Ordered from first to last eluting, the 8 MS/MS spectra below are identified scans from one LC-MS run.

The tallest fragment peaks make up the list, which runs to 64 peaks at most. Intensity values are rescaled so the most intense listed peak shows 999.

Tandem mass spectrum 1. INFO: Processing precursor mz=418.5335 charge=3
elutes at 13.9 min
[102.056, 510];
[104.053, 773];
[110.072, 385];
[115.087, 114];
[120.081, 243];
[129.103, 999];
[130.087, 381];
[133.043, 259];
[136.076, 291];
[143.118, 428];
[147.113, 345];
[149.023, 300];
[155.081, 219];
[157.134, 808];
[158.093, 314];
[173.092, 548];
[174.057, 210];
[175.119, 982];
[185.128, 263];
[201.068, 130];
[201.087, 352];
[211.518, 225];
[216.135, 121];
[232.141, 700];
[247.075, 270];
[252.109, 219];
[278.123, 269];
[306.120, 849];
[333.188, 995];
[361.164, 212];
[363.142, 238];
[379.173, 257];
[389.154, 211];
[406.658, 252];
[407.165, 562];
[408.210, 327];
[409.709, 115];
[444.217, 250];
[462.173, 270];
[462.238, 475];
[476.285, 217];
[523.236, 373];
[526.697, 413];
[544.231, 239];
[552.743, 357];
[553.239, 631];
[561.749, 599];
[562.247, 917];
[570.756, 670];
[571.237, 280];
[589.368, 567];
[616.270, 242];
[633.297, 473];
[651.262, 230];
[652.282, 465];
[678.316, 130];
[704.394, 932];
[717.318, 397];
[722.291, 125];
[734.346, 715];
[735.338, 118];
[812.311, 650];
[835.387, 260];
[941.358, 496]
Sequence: IAD(-h2o)HTTGNETGR (high, 85%)
Intensity explained: 42% | Bond coverage: 9 of 11 | Observed mass: 1252.579 Da
Fragment ions:
- y3, 333.188
- y1, 175.119
- y11-17^2, 562.247
- int(AD(-h2o)H), 306.120
- a2, 157.134
- y7, 734.346
- y2, 232.141
- y11^2, 570.756
- y11-18^2, 561.749
- int(AD(-h2o)HT), 407.165
- imm E, 102.056
- y6, 633.297
- y7-17, 717.318
- imm H, 110.072
- y1-17, 158.093
- b2, 185.128
- y8, 835.387
- y4-18, 444.217
- y6-17, 616.270
- b7, 678.316

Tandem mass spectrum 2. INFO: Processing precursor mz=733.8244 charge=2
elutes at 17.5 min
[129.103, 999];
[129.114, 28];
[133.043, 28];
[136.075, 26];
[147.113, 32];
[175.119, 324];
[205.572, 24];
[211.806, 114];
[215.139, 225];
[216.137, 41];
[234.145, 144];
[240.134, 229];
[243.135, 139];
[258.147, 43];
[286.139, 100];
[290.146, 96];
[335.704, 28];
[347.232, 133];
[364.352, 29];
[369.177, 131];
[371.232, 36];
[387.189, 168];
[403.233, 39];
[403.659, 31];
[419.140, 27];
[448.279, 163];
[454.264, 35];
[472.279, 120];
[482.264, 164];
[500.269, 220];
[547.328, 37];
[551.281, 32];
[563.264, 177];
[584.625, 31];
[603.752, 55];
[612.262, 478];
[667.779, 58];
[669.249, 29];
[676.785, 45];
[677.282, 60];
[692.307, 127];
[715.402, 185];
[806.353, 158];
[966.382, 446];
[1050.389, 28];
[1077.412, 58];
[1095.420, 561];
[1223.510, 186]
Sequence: LEKEC(cam)NEC(cam)IDR isolated at M+1 (very high, 99%)
Intensity explained: 66% | Bond coverage: 10 of 10 | Observed mass: 1465.634 Da (M+1 peak)
Fragment ions:
- y8, 1095.420
- y9^2, 612.262
- y7, 966.382
- y1, 175.119
- int(EK-18), 240.134
- a2, 215.139
- b4, 500.269
- y9, 1223.510
- y4, 563.264
- int(EKE), 387.189
- b4-18, 482.264
- y6, 806.353
- b2, 243.135
- int(EKE-18), 369.177
- y5, 692.307
- a4, 472.279
- y2, 290.146
- y10^2 isotope, 677.282
- y10-18^2, 667.779
- y8-18, 1077.412
- y9-17^2, 603.752
- y10^2, 676.785
- int(EK), 258.147
- y3, 403.233
- b3, 371.232
- imm R, 129.114
- imm C(cam), 133.043

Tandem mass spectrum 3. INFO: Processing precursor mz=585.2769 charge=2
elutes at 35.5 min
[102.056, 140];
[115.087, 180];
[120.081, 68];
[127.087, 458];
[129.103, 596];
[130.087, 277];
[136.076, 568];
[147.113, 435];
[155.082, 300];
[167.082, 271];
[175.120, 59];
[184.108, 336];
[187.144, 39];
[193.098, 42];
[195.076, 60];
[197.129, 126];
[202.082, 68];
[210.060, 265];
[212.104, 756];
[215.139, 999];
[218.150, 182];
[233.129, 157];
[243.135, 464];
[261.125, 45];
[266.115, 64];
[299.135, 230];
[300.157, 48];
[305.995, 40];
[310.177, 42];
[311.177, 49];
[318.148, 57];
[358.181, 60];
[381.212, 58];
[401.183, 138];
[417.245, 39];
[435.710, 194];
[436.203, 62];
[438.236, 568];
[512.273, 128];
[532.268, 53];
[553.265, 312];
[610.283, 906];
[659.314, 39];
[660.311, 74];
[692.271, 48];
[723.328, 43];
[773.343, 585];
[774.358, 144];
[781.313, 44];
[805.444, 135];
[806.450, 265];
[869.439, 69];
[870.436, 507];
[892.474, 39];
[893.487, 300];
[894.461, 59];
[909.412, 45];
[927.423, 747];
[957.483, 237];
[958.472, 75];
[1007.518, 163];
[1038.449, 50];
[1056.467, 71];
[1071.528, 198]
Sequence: LEGPYGN(deam)GYAK (very high, 99%)
Intensity explained: 59% | Bond coverage: 10 of 10 | Observed mass: 1168.539 Da
Fragment ions:
- a2, 215.139
- y6, 610.283
- y9, 927.423
- y1-18, 129.103
- y7, 773.343
- imm Y, 136.076
- y4, 438.236
- b2, 243.135
- int(GP-28), 127.087
- y1, 147.113
- y5, 553.265
- int(GP), 155.082
- y1-17, 130.087
- y8^2, 435.710
- y2, 218.150
- int(PY-28), 233.129
- imm E, 102.056
- y10, 1056.467
- y3, 381.212
- int(GPY), 318.148
- y10-18, 1038.449
- b3, 300.157
- int(PY), 261.125

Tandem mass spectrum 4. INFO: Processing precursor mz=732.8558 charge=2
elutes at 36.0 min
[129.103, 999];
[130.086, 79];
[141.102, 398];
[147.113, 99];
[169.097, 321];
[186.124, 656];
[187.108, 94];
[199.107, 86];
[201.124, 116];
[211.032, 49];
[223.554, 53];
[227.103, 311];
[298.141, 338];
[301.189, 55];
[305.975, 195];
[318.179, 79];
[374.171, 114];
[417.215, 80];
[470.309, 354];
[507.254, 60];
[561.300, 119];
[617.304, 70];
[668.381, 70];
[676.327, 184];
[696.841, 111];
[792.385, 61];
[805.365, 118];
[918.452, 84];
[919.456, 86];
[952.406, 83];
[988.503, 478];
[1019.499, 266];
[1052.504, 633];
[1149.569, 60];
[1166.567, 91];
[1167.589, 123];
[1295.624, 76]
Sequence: APEFTLEDKDGNK isolated at M+1 (very high, 99%)
Intensity explained: 50% | Bond coverage: 10 of 12 | Observed mass: 1463.697 Da (M+1 peak)
Fragment ions:
- y1-18, 129.103
- a2, 141.102
- b3, 298.141
- b2, 169.097
- y9, 1019.499
- y6, 676.327
- y5, 561.300
- y7, 805.365
- int(PEF), 374.171
- y12^2, 696.841
- y1, 147.113
- y10, 1166.567
- y8 isotope, 919.456
- y8, 918.452
- y3, 318.179
- y1-17, 130.086
- y11, 1295.624
- b9-18^2, 507.254

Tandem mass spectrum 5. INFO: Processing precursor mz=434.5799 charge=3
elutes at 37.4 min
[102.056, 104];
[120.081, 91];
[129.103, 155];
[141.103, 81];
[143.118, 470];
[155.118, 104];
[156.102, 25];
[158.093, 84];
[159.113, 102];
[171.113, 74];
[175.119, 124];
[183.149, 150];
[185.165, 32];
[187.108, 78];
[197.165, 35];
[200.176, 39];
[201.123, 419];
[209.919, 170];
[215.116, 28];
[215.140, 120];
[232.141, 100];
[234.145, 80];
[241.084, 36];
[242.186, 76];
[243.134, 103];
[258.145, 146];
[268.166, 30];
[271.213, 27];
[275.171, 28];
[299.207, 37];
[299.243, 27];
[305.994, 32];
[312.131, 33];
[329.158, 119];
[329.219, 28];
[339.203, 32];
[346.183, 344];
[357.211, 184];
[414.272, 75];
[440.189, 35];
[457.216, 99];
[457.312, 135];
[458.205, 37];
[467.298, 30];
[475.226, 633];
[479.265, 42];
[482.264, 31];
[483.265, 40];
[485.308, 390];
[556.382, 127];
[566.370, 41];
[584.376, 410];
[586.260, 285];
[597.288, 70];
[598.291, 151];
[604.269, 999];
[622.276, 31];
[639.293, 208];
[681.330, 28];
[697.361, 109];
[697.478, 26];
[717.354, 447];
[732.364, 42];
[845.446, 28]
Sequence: KVSVAVLEENGR isolated at M+1 (very high, 99%)
Intensity explained: 70% | Bond coverage: 8 of 11 | Observed mass: 1300.718 Da (M+1 peak)
Fragment ions:
- y5, 604.269
- y4, 475.226
- int(VA-28), 143.118
- y6, 717.354
- b6, 584.376
- b5, 485.308
- y3, 346.183
- y5-18, 586.260
- int(VSVA), 357.211
- int(SVA), 258.145
- a5, 457.312
- a6, 556.382
- y1, 175.119
- int(LE-28), 215.140
- y3-17, 329.158
- imm E, 102.056
- int(LE), 243.134
- int(VS-28), 159.113
- y2, 232.141
- y4-18, 457.216
- y1-17, 158.093
- int(VS), 187.108
- b4, 414.272
- int(VA), 171.113
- b6-18, 566.370
- a2, 200.176
- y4-17, 458.205
- b5-18, 467.298
- y2-17, 215.116

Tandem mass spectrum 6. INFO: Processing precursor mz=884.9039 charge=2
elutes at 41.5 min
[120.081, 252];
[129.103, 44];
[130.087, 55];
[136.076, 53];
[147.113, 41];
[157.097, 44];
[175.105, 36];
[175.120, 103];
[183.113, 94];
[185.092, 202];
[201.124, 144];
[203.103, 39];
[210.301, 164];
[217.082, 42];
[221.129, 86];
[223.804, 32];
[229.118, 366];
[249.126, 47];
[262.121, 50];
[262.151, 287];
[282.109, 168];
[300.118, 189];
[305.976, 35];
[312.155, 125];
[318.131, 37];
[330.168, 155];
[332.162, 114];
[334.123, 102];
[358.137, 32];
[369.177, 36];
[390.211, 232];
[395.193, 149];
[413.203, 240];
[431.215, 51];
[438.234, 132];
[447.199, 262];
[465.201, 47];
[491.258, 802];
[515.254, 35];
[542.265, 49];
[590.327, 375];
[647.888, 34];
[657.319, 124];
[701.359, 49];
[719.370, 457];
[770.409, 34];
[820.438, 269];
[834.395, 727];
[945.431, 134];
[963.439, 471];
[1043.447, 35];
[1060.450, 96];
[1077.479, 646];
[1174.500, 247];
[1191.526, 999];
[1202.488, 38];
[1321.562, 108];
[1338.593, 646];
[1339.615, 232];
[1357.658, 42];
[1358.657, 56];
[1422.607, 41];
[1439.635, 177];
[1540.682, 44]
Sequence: IDTTFNNEDEVTQSR (very high, 99%)
Intensity explained: 78% | Bond coverage: 13 of 14 | Observed mass: 1767.793 Da
Fragment ions:
- y10, 1191.526
- y4, 491.258
- y7, 834.395
- y9, 1077.479
- y11, 1338.593
- y8, 963.439
- y6, 719.370
- y5, 590.327
- b2, 229.118
- y2, 262.151
- imm F, 120.081
- y10-17, 1174.500
- b4-18, 413.203
- y3, 390.211
- int(TT-18), 185.092
- int(DTT-18), 300.118
- y12, 1439.635
- b3, 330.168
- a2, 201.124
- y8-18, 945.431
- b3-18, 312.155
- y11-17, 1321.562
- y1, 175.120
- y9-17, 1060.450
- int(TF-28), 221.129
- b4, 431.215
- int(FN), 262.121
- y6-18, 701.359
- int(DTTF), 465.201
- int(TF), 249.126
- y13, 1540.682
- int(DT), 217.082
- y12-17, 1422.607
- int(TT), 203.103
- int(DTT), 318.131
- int(NNE), 358.137

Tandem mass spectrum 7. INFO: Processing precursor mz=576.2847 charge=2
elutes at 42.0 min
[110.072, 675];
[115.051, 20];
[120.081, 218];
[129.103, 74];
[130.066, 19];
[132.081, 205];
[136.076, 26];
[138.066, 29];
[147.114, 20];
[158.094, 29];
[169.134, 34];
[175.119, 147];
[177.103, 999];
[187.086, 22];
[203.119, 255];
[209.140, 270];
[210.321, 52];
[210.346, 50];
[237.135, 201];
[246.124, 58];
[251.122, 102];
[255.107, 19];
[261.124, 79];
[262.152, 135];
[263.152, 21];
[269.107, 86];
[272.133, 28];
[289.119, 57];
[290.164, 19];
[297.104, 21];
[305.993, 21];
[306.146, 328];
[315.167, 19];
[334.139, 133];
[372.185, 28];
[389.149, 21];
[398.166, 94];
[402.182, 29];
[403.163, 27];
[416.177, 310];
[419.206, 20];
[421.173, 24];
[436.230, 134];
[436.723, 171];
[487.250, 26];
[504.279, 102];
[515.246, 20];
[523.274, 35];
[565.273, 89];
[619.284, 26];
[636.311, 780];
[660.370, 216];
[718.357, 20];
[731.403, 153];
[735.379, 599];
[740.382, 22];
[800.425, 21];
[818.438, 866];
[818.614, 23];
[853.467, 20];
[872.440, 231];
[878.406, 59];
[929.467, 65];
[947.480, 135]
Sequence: FMHVAEFNR isolated at M+1 (high, 90%)
Intensity explained: 48% | Bond coverage: 6 of 8 | Observed mass: 1150.555 Da (M+1 peak)
Fragment ions:
- y5, 636.311
- imm H, 110.072
- y6, 735.379
- b3, 416.177
- int(HV-28), 209.140
- y7, 872.440
- imm F, 120.081
- int(HV), 237.135
- y7^2, 436.723
- y1, 175.119
- y3, 436.230
- a2, 251.122
- b3-18, 398.166
- y4, 565.273
- int(MH), 269.107
- y1-17, 158.094
- y2-17, 272.133
- y5-17, 619.284
- a4, 487.250
- y6-17, 718.357
- b4, 515.246
- y3-17, 419.206

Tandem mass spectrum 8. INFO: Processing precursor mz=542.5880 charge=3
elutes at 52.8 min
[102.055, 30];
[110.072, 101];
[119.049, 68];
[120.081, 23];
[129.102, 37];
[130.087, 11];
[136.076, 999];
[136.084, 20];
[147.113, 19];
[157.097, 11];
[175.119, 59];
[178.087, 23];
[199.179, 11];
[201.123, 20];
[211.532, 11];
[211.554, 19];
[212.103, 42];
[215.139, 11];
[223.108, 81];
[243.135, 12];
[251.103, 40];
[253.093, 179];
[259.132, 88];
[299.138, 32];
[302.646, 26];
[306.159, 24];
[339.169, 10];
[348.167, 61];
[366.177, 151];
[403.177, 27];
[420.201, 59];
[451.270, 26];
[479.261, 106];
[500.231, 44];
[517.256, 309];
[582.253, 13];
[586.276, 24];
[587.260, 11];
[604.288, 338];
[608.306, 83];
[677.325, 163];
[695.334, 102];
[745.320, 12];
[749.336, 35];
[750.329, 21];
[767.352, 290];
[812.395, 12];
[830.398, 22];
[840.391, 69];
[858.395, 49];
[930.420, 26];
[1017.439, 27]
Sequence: HDIIESYYSPNMR isolated at M+1 (very high, 99%)
Intensity explained: 91% | Bond coverage: 11 of 12 | Observed mass: 1624.742 Da (M+1 peak)
Fragment ions:
- imm Y, 136.076
- y5, 604.288
- y4, 517.256
- y6, 767.352
- b2, 253.093
- b6-18, 677.325
- b3, 366.177
- b4, 479.261
- b6, 695.334
- imm H, 110.072
- y4^2, 259.132
- b5, 608.306
- int(SY-28), 223.108
- b7-18, 840.391
- b6^2, 348.167
- y1, 175.119
- y3, 420.201
- b7, 858.395
- y4-17, 500.231
- int(PN), 212.103
- int(SY), 251.103
- y6-18, 749.336
- imm E, 102.055
- y3-17, 403.177
- y8, 1017.439
- a4, 451.270
- y7, 930.420
- y5^2, 302.646
- y2, 306.159
- y5-18, 586.276
- y6-17, 750.329
- int(IE), 243.135
- y5-17, 587.260
- int(IE-28), 215.139
- b6-18^2, 339.169

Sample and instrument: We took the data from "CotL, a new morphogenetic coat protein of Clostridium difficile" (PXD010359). The sample was prepared from Clostridioides difficile 630. The study characterises CotL, a spore coat protein of Clostridioides difficile needed for assembly of the spore coat and exosporium. Shotgun proteomics of purified spores was used to identify spore proteins. Only one run, from strain 630 spores, is deposited here. Sample details: strain: 630; material: spores; extract: total spore proteins, urea 8 M. The proteins had been digested by trypsin. Run on Q Exactive HF, fragmented with HCD.